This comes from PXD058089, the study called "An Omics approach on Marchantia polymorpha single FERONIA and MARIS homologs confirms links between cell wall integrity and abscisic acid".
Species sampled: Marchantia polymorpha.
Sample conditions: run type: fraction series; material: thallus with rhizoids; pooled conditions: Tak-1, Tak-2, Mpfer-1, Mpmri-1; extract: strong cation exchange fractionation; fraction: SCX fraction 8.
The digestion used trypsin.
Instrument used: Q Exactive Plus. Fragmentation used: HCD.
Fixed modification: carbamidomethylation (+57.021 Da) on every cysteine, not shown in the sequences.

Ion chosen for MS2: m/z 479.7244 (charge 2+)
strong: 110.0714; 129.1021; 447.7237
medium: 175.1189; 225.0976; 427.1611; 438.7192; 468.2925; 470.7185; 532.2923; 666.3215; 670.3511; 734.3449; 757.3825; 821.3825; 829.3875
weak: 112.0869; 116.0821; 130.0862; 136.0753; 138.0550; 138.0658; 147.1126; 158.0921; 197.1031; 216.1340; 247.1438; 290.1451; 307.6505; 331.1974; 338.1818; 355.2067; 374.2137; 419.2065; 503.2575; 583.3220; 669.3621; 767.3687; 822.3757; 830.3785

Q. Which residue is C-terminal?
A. Residue: arginine (R).

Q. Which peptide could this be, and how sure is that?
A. HSSDLPM(ox)R
Match confidence: almost certain

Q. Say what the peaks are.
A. 110.0714 [Imm-H], 112.0869 [Imm-R-NH3], 158.0921 [y1-NH3], 175.1189 [y1], 197.1031 [a2], 225.0976 [b2], 355.2067 [y3-CH4SO], 419.2065 [y3], 427.1611 [b4], 447.7237 [precursor-CH4SO²⁺], 468.2925 [y4-CH4SO], 470.7185 [precursor-H2O²⁺], 532.2923 [y4], 583.3220 [y5-CH4SO], 670.3511 [y6-CH4SO], 734.3449 [y6], 757.3825 [y7-CH4SO], 821.3825 [y7]

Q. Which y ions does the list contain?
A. y1, y3, y4, y6 and y7.

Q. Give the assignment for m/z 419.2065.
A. m/z 419.2065 is labelled y3, which refers to the last 3 residues (PMR), charge 1+.

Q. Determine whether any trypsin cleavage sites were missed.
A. The peptide contains none.